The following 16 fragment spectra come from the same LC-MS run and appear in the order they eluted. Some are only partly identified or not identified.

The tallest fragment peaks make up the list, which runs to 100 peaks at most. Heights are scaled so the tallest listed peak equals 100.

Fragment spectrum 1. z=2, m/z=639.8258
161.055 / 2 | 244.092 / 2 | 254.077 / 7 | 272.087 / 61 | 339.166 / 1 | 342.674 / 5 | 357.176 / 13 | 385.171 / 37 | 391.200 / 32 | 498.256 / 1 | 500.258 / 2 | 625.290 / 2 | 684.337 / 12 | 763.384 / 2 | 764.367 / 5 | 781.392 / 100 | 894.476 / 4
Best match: [Formyl]-DQLLPPSPNNR - 85% or something else - 15%
Explained peaks: 500.258 (y4) | 684.337 (y6) | 342.674 (y6^2+) | 781.392 (y7) | 391.200 (y7^2+) | 894.476 (y8) | 272.087 (b2) | 385.171 (b3) | 498.256 (b4) | 763.384 (y7-H2O) | 764.367 (y7-NH3) | 254.077 (b2-H2O) | 244.092 (a2) | 357.176 (a3)

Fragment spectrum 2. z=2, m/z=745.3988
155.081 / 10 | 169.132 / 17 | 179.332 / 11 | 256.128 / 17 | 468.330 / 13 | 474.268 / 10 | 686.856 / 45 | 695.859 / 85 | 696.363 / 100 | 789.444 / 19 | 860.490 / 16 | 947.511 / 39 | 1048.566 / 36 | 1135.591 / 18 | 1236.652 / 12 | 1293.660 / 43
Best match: VPGTSTSATLTGLT[Formyl]R - 70% or VPGTSTSAT[Formyl]LTGLTR - 5% or VPGTSTSATLT[Formyl]GLTR - 5% or something else - 20%
Explained peaks (first sequence): 474.268 (y4) | 789.444 (y7) | 860.490 (y8) | 947.511 (y9) | 1048.566 (y10) | 1135.591 (y11) | 1236.652 (y12) | 1293.660 (y13) | 695.859 (y14^2+) | 686.856 (y14-H2O^2+) | 169.132 (a2) | 155.081 (int PG) | 256.128 (int PGT) | 696.363 (y14^2+ isotope)

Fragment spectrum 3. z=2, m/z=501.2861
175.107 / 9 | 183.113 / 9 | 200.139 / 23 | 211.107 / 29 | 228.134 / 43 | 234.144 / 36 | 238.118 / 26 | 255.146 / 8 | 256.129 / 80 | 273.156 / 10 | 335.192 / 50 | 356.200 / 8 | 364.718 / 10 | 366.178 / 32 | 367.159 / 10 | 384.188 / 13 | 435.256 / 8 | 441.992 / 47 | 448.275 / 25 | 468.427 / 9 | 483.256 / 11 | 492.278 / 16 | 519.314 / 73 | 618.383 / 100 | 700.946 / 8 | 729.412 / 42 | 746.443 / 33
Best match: [Formyl]-NLQVALTSK - 75% or something else - 25%
Explained peaks: 234.144 (y2) | 335.192 (y3) | 448.275 (y4) | 519.314 (y5) | 618.383 (y6) | 746.443 (y7) | 256.129 (b2) | 384.188 (b3) | 483.256 (b4) | 729.412 (y7-NH3) | 364.718 (y7-H2O^2+) | 238.118 (b2-H2O) | 366.178 (b3-H2O) | 367.159 (b3-NH3) | 228.134 (a2) | 492.278 (prec-H2O^2+)

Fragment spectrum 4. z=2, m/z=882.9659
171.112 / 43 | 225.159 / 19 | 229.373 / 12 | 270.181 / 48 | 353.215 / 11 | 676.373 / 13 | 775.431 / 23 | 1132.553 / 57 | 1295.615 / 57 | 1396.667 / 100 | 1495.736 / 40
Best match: VAVVTYNNEVTTE[Carbamidomethyl]IR - 70% or something else - 30%
Explained peaks: 775.431 (y6) | 1132.553 (y9) | 1295.615 (y10) | 1396.667 (y11) | 1495.736 (y12) | 171.112 (b2) | 270.181 (b3)

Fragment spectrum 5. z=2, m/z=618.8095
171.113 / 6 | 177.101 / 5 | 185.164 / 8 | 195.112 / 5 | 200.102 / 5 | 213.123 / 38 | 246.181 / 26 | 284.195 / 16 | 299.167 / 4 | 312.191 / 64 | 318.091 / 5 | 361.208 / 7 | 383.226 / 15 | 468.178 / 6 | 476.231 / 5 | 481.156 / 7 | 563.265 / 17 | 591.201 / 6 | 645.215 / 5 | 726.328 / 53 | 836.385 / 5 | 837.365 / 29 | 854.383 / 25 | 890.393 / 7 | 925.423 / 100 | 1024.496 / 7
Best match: [Formyl]-IAVAQYSDDVK - 90%
Explained peaks: 246.181 (y2) | 361.208 (y3) | 476.231 (y4) | 563.265 (y5) | 726.328 (y6) | 854.383 (y7) | 925.423 (y8) | 1024.496 (y9) | 213.123 (b2) | 312.191 (b3) | 383.226 (b4) | 836.385 (y7-H2O) | 837.365 (y7-NH3) | 195.112 (b2-H2O) | 284.195 (a3) | 171.113 (int AV) | 200.102 (int AQ) | 318.091 (int SDD) | 481.156 (int YSDD)

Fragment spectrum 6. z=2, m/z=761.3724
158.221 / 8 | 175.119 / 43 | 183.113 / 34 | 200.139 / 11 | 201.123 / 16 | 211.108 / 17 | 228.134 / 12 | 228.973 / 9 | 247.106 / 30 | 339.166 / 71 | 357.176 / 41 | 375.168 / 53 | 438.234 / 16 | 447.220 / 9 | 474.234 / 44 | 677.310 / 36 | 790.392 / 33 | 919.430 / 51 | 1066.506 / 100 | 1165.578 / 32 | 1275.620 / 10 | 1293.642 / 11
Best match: EVQVFEITENS[Formyl]AK - 85% or something else - 15%
Explained peaks: 447.220 (y4) | 677.310 (y6) | 790.392 (y7) | 919.430 (y8) | 1066.506 (y9) | 1165.578 (y10) | 1293.642 (y11) | 357.176 (b3) | 200.139 (y2-H2O) | 1275.620 (y11-H2O) | 211.108 (b2-H2O) | 339.166 (b3-H2O) | 438.234 (b4-H2O) | 201.123 (a2) | 228.134 (int VQ)

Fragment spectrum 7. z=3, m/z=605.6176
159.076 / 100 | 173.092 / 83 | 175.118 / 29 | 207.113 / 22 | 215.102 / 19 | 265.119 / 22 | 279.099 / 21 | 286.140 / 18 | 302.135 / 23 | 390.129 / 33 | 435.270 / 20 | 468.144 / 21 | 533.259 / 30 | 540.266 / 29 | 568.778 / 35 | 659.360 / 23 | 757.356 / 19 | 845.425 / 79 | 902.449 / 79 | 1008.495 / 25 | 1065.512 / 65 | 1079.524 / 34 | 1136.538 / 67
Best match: TAEYDVAYGE[Carbamidomethyl]SHLFR - 70% or something else - 30%
Explained peaks: 175.118 (y1) | 435.270 (y3) | 659.360 (y5) | 845.425 (y6) | 902.449 (y7) | 1065.512 (y8) | 533.259 (y8^2+) | 1136.538 (y9) | 568.778 (y9^2+) | 757.356 (y12^2+) | 173.092 (b2) | 302.135 (b3) | 215.102 (int DV) | 279.099 (int YD) | 286.140 (int DVA)

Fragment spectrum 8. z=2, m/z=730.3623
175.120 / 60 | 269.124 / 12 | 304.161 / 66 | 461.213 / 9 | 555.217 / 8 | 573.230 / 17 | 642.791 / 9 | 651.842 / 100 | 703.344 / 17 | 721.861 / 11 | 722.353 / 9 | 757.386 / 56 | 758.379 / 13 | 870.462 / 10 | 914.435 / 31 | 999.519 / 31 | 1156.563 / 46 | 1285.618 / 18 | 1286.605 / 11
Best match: [Formyl]-EFRELPNIEER - 85% or something else - 15%
Explained peaks: 175.120 (y1) | 304.161 (y2) | 757.386 (y6) | 870.462 (y7) | 999.519 (y8) | 651.842 (y10^2+) | 461.213 (b3) | 703.344 (b5) | 914.435 (b7) | 1156.563 (b9) | 1285.618 (b10) | 573.230 (b4-NH3) | 721.861 (prec-NH3^2+)

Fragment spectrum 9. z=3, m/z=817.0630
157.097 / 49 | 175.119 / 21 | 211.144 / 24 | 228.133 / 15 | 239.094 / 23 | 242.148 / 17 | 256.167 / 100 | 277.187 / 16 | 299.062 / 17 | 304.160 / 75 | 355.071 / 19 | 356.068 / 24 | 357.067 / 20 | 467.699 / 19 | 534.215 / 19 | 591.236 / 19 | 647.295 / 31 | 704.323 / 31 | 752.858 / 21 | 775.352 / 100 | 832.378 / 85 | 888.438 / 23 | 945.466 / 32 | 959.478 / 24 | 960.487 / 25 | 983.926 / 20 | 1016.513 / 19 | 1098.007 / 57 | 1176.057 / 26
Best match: VGVVQYSHEGTFEAIQLD[Carbamidomethyl]DER - 35% or VGVVQYSHEGTFEAIQLDD[Carbamidomethyl]ER - 35% or something else - 30%
Explained peaks (first sequence): 175.119 (y1) | 304.160 (y2) | 591.236 (y4) | 704.323 (y5) | 832.378 (y6) | 945.466 (y7) | 1016.513 (y8) | 983.926 (y16^2+) | 157.097 (b2) | 256.167 (b3) | 752.858 (b14^2+) | 228.133 (int VQ) | 242.148 (int IQ)

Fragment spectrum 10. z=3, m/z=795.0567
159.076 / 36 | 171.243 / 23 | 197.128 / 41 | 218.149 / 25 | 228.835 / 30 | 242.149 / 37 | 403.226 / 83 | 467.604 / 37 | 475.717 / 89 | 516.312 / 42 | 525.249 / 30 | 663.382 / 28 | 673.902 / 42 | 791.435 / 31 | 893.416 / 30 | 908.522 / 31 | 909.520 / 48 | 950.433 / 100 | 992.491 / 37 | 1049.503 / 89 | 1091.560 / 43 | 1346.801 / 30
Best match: no confident match

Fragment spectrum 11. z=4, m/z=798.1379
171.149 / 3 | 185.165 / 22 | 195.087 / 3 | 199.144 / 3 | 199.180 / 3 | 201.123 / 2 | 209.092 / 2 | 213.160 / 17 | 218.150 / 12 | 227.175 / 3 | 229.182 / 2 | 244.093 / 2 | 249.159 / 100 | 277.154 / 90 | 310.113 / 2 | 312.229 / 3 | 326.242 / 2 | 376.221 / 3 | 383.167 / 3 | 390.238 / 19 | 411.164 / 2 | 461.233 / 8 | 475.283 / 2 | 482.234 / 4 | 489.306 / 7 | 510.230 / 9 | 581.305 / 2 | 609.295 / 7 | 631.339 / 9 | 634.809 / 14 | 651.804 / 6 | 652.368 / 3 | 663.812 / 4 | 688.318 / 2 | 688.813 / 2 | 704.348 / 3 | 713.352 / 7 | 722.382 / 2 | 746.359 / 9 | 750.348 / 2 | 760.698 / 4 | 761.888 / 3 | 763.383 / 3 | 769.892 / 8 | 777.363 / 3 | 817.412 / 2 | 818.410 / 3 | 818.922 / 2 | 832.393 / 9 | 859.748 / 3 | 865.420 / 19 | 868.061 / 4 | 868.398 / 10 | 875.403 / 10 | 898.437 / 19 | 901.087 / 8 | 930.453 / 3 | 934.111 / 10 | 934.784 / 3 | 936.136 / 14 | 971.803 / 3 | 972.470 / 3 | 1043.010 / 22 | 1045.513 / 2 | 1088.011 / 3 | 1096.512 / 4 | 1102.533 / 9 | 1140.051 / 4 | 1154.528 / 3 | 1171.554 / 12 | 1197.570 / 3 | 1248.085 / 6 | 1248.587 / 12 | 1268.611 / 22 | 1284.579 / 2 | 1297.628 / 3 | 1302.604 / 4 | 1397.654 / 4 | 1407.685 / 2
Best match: YLIVVTDGHPLEGYKEP[Oxidation]C[Carbamidomethyl]GGLEDAVNEAK - 30% or YLIVVTDGHP[Oxidation]LEGYKEPC[Carbamidomethyl]GGLEDAVNEAK - 10% or something else - 60%
Explained peaks (first sequence): 218.150 (y2) | 461.233 (y4) | 631.339 (y6) | 746.359 (y7) | 875.403 (y8) | 1045.513 (y10) | 1102.533 (y11) | 688.318 (y13^2+) | 1096.512 (y20^2+) | 868.061 (y24^3+) | 901.087 (y25^3+) | 934.111 (y26^3+) | 971.803 (y27^3+) | 277.154 (b2) | 390.238 (b3) | 489.306 (b4) | 201.123 (y2-NH3) | 1088.011 (y20-NH3^2+) | 249.159 (a2) | 171.149 (int VV-CO) | 185.165 (int IV-CO) | 195.087 (int GH) | 199.144 (int VV) | 199.180 (int LI-CO) | 213.160 (int IV) | 227.175 (int LI) | 244.093 (int NE) | 310.113 (int DGH) | 312.229 (int IVV) | 326.242 (int LIV) | 411.164 (int TDGH) | 688.813 (y13^2+ isotope) | 868.398 (y24^3+ isotope)

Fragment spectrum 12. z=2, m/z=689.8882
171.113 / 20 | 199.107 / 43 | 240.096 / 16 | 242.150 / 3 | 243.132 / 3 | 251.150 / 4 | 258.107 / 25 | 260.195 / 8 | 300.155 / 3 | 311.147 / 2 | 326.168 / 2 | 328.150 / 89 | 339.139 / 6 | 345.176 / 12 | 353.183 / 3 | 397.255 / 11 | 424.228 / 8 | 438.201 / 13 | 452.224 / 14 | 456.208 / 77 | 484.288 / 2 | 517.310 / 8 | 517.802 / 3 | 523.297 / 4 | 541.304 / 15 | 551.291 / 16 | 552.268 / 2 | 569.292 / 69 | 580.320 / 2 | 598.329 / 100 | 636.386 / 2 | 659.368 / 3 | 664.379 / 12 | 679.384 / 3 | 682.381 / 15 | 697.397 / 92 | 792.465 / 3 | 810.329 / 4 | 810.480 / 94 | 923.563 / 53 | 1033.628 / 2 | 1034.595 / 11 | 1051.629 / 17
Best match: [Formyl]-GLEQLLVGGSHLK - 90%
Explained peaks: 260.195 (y2) | 397.255 (y3) | 484.288 (y4) | 541.304 (y5) | 598.329 (y6) | 697.397 (y7) | 810.480 (y8) | 923.563 (y9) | 1051.629 (y10) | 199.107 (b2) | 328.150 (b3) | 456.208 (b4) | 569.292 (b5) | 682.381 (b6) | 523.297 (y5-H2O) | 580.320 (y6-H2O) | 679.384 (y7-H2O) | 792.465 (y8-H2O) | 1034.595 (y10-NH3) | 517.310 (y10-H2O^2+) | 517.802 (y10-NH3^2+) | 438.201 (b4-H2O) | 552.268 (b5-NH3) | 171.113 (a2) | 300.155 (a3) | 240.096 (int EQ-H2O) | 242.150 (int QL) | 243.132 (int LE) | 251.150 (int HL) | 258.107 (int EQ) | 339.139 (int GGSH)

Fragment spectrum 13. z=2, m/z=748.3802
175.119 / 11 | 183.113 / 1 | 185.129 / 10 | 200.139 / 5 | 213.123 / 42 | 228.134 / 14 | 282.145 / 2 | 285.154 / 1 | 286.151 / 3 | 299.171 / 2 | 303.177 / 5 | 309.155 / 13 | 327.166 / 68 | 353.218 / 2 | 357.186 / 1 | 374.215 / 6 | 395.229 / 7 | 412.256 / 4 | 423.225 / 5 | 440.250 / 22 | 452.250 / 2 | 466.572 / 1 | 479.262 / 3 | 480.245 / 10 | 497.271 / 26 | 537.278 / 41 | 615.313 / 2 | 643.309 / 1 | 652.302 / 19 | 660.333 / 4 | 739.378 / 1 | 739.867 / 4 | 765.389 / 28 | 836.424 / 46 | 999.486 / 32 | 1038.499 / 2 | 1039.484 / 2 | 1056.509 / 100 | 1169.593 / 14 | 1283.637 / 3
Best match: [Formyl]-ALNLGYALDYAQR - 75% or something else - 25%
Explained peaks: 175.119 (y1) | 303.177 (y2) | 374.215 (y3) | 537.278 (y4) | 652.302 (y5) | 765.389 (y6) | 836.424 (y7) | 999.486 (y8) | 1056.509 (y9) | 1169.593 (y10) | 1283.637 (y11) | 213.123 (b2) | 327.166 (b3) | 440.250 (b4) | 497.271 (b5) | 660.333 (b6) | 286.151 (y2-NH3) | 357.186 (y3-NH3) | 1038.499 (y9-H2O) | 1039.484 (y9-NH3) | 309.155 (b3-H2O) | 423.225 (b4-NH3) | 479.262 (b5-H2O) | 480.245 (b5-NH3) | 643.309 (b6-NH3) | 185.129 (a2) | 299.171 (a3) | 412.256 (a4) | 739.378 (prec-H2O^2+) | 739.867 (prec-NH3^2+) | 200.139 (int LN-CO) | 228.134 (int LN) | 285.154 (int NLG)

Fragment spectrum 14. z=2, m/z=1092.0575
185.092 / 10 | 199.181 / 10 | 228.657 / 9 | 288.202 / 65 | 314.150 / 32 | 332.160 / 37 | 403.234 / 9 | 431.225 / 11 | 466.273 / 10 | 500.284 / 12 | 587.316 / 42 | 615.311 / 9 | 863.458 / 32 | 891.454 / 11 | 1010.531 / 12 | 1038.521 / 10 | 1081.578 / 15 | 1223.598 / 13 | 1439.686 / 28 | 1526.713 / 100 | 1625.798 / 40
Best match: LLPSFVSS[Formyl]ENAFYLSPDIR - 50% or something else - 50%
Explained peaks: 288.202 (y2) | 403.234 (y3) | 500.284 (y4) | 587.316 (y5) | 863.458 (y7) | 1010.531 (y8) | 1081.578 (y9) | 1439.686 (y12) | 1526.713 (y13) | 1625.798 (y14) | 199.181 (a2) | 185.092 (int PS) | 314.150 (int PSF-H2O) | 332.160 (int PSF)

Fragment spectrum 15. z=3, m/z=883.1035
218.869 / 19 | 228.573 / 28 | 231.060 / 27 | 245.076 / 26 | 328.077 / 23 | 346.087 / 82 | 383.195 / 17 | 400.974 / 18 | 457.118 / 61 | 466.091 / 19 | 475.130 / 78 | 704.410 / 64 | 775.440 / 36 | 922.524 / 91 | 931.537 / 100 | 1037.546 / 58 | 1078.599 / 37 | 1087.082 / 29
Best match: S[Formyl]DDEVDDPAVELKQFGVAPFTIAR - 20% or [Formyl]-SDDEVDDPAVELKQFGVAPFTIAR - 15% or something else - 65%
Explained peaks (first sequence): 704.410 (y6) | 775.440 (y7) | 931.537 (y9) | 1078.599 (y10) | 922.524 (y17^2+) | 1037.546 (y19^2+) | 1087.082 (y20^2+) | 231.060 (b2) | 346.087 (b3) | 475.130 (b4) | 328.077 (b3-H2O) | 457.118 (b4-H2O) | 245.076 (int DE)

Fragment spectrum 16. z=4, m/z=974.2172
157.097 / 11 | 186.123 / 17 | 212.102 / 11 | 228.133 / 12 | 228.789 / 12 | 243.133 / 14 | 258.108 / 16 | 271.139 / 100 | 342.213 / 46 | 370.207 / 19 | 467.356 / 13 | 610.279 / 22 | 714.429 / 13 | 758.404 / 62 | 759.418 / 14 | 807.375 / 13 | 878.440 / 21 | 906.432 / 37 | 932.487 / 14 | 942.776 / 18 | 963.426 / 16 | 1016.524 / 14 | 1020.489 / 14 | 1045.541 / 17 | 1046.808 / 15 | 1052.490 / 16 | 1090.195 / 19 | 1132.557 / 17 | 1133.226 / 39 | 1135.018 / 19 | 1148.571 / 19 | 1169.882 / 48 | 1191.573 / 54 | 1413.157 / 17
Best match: VGNVQELSELSEQVLETLH[Carbamidomethyl]DAM[Oxidation]HETLC[Carbamidomethyl]PGVTDAAK - 10% or VGNVQELSELSEQVLETLHDAM[Oxidation]H[Carbamidomethyl]ETLC[Carbamidomethyl]PGVTDAAK - 10% or VGNVQELSELSEQVLETLHDAM[Oxidation]HE[Carbamidomethyl]TLC[Carbamidomethyl]PGVTDAAK - 10% or VGNVQELSELSEQVLETLHD[Carbamidomethyl]AM[Oxidation]HETLC[Carbamidomethyl]PGVTDAAK - 10% or something else - 60%
Explained peaks (first sequence): 758.404 (y8) | 1132.557 (y11) | 963.426 (y17^2+) | 1135.018 (y20^2+) | 1413.157 (y25^2+) | 157.097 (b2) | 271.139 (b3) | 370.207 (b4) | 610.279 (b6-NH3) | 342.213 (a4) | 228.133 (int VQ) | 243.133 (int EL) | 258.108 (int QE)

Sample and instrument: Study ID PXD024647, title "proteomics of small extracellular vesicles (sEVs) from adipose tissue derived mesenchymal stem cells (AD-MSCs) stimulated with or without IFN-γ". Sample: Homo sapiens. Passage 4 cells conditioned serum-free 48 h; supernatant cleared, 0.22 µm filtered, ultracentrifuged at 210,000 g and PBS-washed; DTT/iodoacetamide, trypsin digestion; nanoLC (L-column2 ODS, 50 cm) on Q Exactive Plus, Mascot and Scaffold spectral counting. Sample conditions: strain: adipose tissue-derived mesenchymal stem cells (passage 4); material: small extracellular vesicles from culture supernatant; treatment: none (control); medium: serum-free advanced DMEM with GlutaMAX; time: 48 h conditioning; extract: ultracentrifugation-enriched small extracellular vesicles, tryptic digest. The digestion used trypsin.